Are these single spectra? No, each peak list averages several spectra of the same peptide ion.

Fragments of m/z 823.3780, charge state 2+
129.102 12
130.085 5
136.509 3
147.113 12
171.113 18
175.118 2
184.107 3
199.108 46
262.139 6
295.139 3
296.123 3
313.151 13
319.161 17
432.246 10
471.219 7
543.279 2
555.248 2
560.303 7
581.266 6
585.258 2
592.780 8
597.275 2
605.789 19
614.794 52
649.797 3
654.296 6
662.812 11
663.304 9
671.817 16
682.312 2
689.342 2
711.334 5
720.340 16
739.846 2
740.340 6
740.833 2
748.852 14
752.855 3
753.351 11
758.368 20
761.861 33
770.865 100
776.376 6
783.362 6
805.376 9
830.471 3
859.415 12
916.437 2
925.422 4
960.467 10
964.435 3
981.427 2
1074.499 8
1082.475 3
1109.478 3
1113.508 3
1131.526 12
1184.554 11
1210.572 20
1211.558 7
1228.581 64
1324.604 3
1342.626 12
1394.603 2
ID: TPNPGNTM(cam)SEQLGDK
Probability: 0.99
Modified residues: carbamidomethylation on M8; Molecular formula: C66H108N20O27S; Calculated mass: 1644.7413 Da; Share of listed intensity explained: 27%; Cleavages seen: 11 of 14; Protein's organism: Escherichia coli; Residues whose order the peaks leave open: T1-P2, P4-N6
Fragment matches:
* 147.11 = y1
* 262.14 = y2
* 319.16 = y3
* 432.25 = y4
* 560.30 = y5
* 689.34 = y6
* 776.38 = y7
* 964.44 = y8
* 199.11 = b2
* 313.15 = b3
* 581.27 = b6
* 682.31 = b7
* 129.10 = y1-H2O
* 130.09 = y1-NH3
* 543.28 = y5-NH3
* 758.37 = y7-H2O
* 295.14 = b3-H2O
* 296.12 = b3-NH3
* 171.11 = a2

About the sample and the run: The biological material was derived from Escherichia coli. The technique used to fragment the peptides was HCD.